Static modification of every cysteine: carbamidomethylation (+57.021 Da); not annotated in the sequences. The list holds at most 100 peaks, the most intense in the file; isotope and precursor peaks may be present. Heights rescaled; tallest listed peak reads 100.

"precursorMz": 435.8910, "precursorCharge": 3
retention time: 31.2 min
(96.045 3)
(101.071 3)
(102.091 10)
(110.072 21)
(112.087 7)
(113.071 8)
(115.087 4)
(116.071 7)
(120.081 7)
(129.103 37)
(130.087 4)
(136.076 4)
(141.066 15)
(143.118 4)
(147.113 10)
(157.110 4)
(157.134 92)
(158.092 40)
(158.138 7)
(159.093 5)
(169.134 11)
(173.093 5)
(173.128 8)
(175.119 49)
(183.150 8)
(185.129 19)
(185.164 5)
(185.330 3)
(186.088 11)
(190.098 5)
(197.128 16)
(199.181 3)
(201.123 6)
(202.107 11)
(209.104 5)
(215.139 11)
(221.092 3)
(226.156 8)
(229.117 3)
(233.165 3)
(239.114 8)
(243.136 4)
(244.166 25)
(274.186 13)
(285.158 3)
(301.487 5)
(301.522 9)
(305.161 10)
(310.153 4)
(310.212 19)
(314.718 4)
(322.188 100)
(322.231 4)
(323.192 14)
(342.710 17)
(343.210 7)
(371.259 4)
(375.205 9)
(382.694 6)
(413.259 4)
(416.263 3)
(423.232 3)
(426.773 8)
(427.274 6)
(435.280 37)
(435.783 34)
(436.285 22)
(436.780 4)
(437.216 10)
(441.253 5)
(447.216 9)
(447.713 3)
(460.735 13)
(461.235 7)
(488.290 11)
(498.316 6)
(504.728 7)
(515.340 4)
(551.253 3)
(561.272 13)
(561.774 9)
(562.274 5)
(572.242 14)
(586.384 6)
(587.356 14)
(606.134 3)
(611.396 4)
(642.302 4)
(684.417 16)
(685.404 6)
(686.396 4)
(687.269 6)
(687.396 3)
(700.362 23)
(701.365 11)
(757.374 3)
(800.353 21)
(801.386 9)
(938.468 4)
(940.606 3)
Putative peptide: AILDEGRGGDFR
Posterior probability: 99%
Modifications: none
Monoisotopic mass: 1304.6473 Da
Error: +3.0 ppm
Bond coverage: 7 of 11
Measured neutral mass: 1304.651 Da
Order taken from the database: A1-I2, G6-R7, G8-D10
Marked peaks: y1 = 175.119 | y2 = 322.188 | y5 = 551.253 | y7++ = 382.694 | y8++ = 447.216 | y9++ = 504.728 | y10++ = 561.272 | b2 = 185.129 | y1-H2O = 157.110 | y1-NH3 = 158.092 | y2-NH3 = 305.161 | a2 = 157.134 | R-NH3 immonium = 112.087 | F immonium = 120.081 | a2 M+1 = 158.138 | y2 M+1 = 323.192 | y10++ M+1 = 561.774 | y10++ M+2 = 562.274

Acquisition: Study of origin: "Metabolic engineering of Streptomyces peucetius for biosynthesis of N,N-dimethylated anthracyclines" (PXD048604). Species sampled: Streptomyces peucetius subsp. caesius. Protease: trypsin. Fragmentation by HCD; spectra measured on Q Exactive HF.